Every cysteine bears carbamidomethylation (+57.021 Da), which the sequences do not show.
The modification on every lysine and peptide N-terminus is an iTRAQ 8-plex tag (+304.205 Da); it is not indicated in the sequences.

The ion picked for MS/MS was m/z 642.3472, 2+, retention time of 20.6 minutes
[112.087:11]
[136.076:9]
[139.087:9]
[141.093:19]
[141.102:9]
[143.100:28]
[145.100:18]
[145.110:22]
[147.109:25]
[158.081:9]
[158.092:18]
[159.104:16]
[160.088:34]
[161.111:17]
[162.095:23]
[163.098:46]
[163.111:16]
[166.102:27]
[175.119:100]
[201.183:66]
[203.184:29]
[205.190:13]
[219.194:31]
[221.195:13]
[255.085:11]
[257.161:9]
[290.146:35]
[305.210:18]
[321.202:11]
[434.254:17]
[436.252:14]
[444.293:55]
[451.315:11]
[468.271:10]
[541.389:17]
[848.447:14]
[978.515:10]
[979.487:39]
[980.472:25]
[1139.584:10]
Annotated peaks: 175.119 y1; 444.293 y4; 848.447 y8; 436.252 b1; 158.092 y1-NH3; 257.161 y2-NH3; 112.087 imm(R-NH3)
Candidate peptides:
- MSTTDGLVR, 65%
Neutral mass: 1282.680 Da

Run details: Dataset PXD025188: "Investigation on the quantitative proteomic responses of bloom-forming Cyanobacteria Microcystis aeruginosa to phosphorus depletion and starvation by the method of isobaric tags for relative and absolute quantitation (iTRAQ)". The sample under study is from Microcystis aeruginosa. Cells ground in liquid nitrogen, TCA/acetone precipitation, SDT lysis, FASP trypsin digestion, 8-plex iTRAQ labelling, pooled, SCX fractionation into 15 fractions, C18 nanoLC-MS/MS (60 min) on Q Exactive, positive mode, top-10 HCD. Recorded for this sample: strain: FACHB-905; material: cells; medium: BG-11 with varied phosphorus; time: 7 days; mixed conditions: phosphorus 5.4 mg/L (2 replicates), 0.054 mg/L (3 replicates), 0 mg/L (3 replicates); fraction: SCX fraction 5. The digest was prepared with trypsin. The fragmentation method was HCD, and the measurements were made on Q Exactive HF.